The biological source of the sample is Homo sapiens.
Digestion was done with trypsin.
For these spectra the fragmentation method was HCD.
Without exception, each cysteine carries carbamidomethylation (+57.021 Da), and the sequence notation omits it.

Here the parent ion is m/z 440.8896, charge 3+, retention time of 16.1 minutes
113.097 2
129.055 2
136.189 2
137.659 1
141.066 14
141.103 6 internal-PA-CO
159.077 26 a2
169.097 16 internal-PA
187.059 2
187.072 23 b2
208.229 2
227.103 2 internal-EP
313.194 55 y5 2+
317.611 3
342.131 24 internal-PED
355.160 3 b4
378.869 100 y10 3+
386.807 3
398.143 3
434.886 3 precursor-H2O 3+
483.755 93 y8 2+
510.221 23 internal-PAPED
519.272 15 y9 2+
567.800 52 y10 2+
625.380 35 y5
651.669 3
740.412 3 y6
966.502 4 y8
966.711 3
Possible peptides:
* GEPAPEDPPKQR (90%)
PTMs: none; Formula: C56H89N17O20; Theoretical neutral mass: 1319.6470 Da; Precursor error: -0.0 ppm; Cleavages seen: 5 of 11; Species: Homo sapiens